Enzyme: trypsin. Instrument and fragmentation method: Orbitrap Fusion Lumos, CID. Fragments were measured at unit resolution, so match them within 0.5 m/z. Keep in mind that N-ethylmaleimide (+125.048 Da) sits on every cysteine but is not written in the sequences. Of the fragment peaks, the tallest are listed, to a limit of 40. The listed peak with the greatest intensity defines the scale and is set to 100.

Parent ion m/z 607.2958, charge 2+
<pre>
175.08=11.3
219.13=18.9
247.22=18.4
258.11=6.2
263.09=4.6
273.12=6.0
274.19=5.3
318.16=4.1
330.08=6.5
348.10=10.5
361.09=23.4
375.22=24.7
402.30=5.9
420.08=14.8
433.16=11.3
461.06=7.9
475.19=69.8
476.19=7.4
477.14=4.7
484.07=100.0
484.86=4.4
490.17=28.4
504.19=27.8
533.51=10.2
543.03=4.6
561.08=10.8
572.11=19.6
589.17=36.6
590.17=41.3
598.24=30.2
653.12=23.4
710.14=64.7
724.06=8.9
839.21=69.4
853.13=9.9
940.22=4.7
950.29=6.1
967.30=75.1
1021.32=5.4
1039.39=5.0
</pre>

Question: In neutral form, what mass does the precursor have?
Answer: The calculation (m/z − 1.00728) × 2 returns 1212.577 Da.

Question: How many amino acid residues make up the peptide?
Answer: Number of residues: 10.

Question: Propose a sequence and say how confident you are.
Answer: {"FVQEGYESVR": "99%"}

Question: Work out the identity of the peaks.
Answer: 175.08 y1, 219.13 a2, 247.22 b2, 318.16 y5-H2O²⁺, 361.09 y3, 375.22 b3, 420.08 y7²⁺, 475.19 y8-H2O²⁺, 484.07 y8²⁺, 490.17 y4, 504.19 b4, 533.51 y9²⁺, 543.03 b5-H2O, 561.08 b5, 598.24 parent-H2O²⁺, 653.12 y5, 710.14 y6, 724.06 b6, 839.21 y7, 853.13 b7, 940.22 b8, 950.29 y8-NH3, 967.30 y8, 1021.32 b9-H2O, 1039.39 b9